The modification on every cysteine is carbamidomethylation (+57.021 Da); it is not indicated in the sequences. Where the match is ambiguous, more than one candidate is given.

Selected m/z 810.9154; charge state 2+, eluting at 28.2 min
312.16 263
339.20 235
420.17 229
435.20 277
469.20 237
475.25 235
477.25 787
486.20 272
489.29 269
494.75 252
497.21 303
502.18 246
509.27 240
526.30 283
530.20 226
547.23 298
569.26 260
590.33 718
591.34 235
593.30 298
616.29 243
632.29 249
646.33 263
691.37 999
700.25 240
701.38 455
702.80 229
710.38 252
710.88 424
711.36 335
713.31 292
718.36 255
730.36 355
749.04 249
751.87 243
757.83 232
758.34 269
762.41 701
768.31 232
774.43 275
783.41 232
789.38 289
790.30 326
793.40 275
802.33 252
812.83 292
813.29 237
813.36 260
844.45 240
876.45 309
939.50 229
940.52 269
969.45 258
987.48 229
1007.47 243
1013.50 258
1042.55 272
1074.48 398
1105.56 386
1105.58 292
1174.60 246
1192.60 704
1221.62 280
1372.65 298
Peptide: ISEVSTQNATLSSQR - 99%
Mods: none
Matched intensity: 29%
Bond coverage: 8 of 14
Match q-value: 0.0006
Precursor neutral mass: 1619.816 Da
Peak labels:
312.16 263 b3-H2O+
339.20 235 ?
420.17 229 ?
435.20 277 ?
469.20 237 ?
475.25 235 ?
477.25 787 y4+
486.20 272 ?
489.29 269 ?
494.75 252 ?
497.21 303 ?
502.18 246 ?
509.27 240 ?
526.30 283 ?
530.20 226 ?
547.23 298 ?
569.26 260 ?
590.33 718 y5+
591.34 235 ?
593.30 298 ?
616.29 243 ?
632.29 249 ?
646.33 263 y12++
691.37 999 y6+
700.25 240 ?
701.38 455 ?
702.80 229 ?
710.38 252 ?
710.88 424 ?
711.36 335 ?
713.31 292 ?
718.36 255 ?
730.36 355 ?
749.04 249 ?
751.87 243 ?
757.83 232 ?
758.34 269 ?
762.41 701 y7+
768.31 232 ?
774.43 275 ?
783.41 232 ?
789.38 289 ?
790.30 326 ?
793.40 275 ?
802.33 252 ?
812.83 292 ?
813.29 237 ?
813.36 260 ?
844.45 240 ?
876.45 309 y8+
939.50 229 ?
940.52 269 ?
969.45 258 ?
987.48 229 y9-NH3+
1007.47 243 ?
1013.50 258 b10-H2O+
1042.55 272 ?
1074.48 398 ?
1105.56 386 y10+
1105.58 292 ?
1174.60 246 y11-H2O+
1192.60 704 y11+
1221.62 280 ?
1372.65 298 ?

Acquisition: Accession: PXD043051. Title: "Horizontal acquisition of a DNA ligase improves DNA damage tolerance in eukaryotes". Origin (species): Adineta vaga. Experimental condition: material: whole animal soluble protein extract. The digest was prepared with trypsin. Analysis was carried out on timsTOF Pro.